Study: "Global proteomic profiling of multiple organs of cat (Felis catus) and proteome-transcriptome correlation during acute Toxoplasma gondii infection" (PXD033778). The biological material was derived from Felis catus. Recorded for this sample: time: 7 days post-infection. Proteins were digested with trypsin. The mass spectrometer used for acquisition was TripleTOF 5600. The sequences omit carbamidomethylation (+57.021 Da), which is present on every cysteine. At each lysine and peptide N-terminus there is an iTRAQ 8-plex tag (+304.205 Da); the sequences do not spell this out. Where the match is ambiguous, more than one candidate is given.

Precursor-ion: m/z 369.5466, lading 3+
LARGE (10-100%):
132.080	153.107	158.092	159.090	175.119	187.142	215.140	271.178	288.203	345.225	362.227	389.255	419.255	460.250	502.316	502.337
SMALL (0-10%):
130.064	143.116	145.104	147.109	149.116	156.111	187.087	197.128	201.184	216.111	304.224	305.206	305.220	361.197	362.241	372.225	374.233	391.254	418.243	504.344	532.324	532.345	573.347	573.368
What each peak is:
ion	m/z
y1-NH3	158.092
imm. W	159.090
y1	175.119
y2-NH3	271.178
y2	288.203
y3	345.225
y4	460.250
Candidate peptides:
1) VGWDGLR	0.98
PTMs: only the fixed ones; Formula: C43[13C]7H79N14[15N]O13; Calculated monoisotopic mass: 1105.6187 Da; Precursor error: -0.7 ppm; Explained intensity: 26%; Backbone bonds with an ion: 4 of 6; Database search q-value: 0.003; Organism: Felis catus